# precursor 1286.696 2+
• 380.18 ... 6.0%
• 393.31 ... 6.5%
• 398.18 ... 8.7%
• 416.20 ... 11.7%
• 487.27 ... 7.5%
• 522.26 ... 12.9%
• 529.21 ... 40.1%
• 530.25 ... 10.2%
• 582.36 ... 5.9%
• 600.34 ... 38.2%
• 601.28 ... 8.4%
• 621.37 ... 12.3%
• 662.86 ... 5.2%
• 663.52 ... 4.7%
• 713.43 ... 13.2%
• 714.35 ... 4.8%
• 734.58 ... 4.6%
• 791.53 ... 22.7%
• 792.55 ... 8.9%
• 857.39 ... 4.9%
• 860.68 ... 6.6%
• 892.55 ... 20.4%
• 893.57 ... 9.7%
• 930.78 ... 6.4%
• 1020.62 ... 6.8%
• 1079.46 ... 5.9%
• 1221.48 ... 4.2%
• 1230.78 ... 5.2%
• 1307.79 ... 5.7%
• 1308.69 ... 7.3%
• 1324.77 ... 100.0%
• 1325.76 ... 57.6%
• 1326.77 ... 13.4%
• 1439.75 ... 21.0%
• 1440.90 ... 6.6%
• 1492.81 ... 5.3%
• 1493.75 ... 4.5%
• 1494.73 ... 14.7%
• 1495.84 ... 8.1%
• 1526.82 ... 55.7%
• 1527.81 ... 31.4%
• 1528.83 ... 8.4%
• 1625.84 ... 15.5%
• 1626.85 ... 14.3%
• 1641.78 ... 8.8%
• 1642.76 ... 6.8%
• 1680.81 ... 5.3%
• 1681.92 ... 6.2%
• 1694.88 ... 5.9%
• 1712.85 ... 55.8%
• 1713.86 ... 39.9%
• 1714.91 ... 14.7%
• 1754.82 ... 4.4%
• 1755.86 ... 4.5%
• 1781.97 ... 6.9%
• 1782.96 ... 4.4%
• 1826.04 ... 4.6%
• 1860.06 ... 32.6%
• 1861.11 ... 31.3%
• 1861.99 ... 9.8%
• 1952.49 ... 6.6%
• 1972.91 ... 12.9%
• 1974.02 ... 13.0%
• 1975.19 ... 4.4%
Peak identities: 393.31: y(3)+; 398.18: b(4)-H2O+; 416.20: b(4)+; 522.26: y(4)+; 529.21: b(5)+; 530.25: b(5)+ M+1; 582.36: b(6)-H2O+; 600.34: b(6)+; 601.28: b(6)+ M+1; 621.37: y(5)+; 713.43: b(7)+; 714.35: b(7)+ M+1; 734.58: y(6)+; 791.53: y(7)+; 792.55: y(7)+ M+1; 892.55: y(8)+; 893.57: y(8)+ M+1; 930.78: y(14)++; 1307.79: y(9)-NH3+; 1324.77: y(9)+; 1325.76: y(9)+ M+1; 1439.75: y(10)+; 1440.90: y(10)+ M+1; 1526.82: y(11)+; 1527.81: y(11)+ M+1; 1625.84: y(12)+; 1626.85: y(12)+ M+1; 1680.81: b(13)+; 1681.92: b(13)+ M+1; 1694.88: y(13)-H2O+; 1712.85: y(13)+; 1713.86: y(13)+ M+1; 1781.97: b(14)+; 1782.96: b(14)+ M+1; 1860.06: y(14)+; 1861.11: y(14)+ M+1; 1972.91: y(15)+; 1974.02: y(15)+ M+1
Possible peptides: {"[Acetyl]-ASSQLALFSVSDK[iTRAQ8plex]TGLVEFAR": "99%"}
PTMs: acetylation on the N-terminus and an iTRAQ 8-plex tag on K13
Chemical formula: C108[13C]7H186N29[15N]O36
Bonds covered: 15 of 20
Observed mass: 2571.377 Da
Residues whose order the peaks leave open: A1-Q4, F19-R21

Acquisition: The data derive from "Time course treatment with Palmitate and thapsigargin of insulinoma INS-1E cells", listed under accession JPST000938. The analysed material came from Rattus rattus. For digestion, trypsin was used. Mass spectrometer: LTQ Orbitrap Velos. Fragmentation method: CID. Fragments were measured at unit resolution, so match them within 0.5 m/z.